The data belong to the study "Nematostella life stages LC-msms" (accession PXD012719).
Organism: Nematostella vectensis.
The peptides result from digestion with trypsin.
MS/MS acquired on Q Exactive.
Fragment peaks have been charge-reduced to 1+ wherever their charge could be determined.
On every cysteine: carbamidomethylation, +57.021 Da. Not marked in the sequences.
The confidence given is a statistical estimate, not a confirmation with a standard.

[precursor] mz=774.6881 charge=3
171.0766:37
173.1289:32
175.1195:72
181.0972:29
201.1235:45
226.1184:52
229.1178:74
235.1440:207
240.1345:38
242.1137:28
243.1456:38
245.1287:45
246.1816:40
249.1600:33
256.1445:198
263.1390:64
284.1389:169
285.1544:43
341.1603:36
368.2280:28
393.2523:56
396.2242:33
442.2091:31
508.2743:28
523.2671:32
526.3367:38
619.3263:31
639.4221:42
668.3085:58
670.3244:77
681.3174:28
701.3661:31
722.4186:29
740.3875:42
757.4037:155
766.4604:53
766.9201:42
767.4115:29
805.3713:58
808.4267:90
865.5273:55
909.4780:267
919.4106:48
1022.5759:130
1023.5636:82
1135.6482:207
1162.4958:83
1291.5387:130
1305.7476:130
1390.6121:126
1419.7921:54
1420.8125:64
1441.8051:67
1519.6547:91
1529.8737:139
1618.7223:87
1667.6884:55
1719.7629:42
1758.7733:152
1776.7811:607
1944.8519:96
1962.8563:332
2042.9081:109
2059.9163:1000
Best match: VYPWGTVEVENENHCDFVK (0.99)
Modifications: only the fixed ones | Chemical formula: C104H148N26O33S | Share of listed intensity explained: 64% | Bond coverage: 15 of 18 | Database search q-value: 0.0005 | Protein: Septin (NEMVEDRAFT_v1g169560, A7SE59) | Neutral mass: 2321.042 Da | Stretches of unproven order: V1-Y2, N11-E12, V18-K19
Peaks accounted for: 246.1816 (y2); 393.2523 (y3); 508.2743 (y4); 668.3085 (y5); 805.3713 (y6); 919.4106 (y7); 1162.4958 (y9); 1291.5387 (y10); 1390.6121 (y11); 1519.6547 (y12); 1618.7223 (y13); 1719.7629 (y14); 1776.7811 (y15); 1962.8563 (y16); 2059.9163 (y17); 263.1390 (b2); 1758.7733 (y15-H2O); 1944.8519 (y16-H2O); 2042.9081 (y17-NH3); 245.1287 (b2-H2O); 235.1440 (a2); 173.1289 (int(TV-CO)); 201.1235 (int(TV)); 229.1178 (int(VE)); 256.1445 (int(PW-CO)); 284.1389 (int(PW)); 341.1603 (int(PWG)); 442.2091 (int(PWGT)); 670.3244 (int(PWGTVE))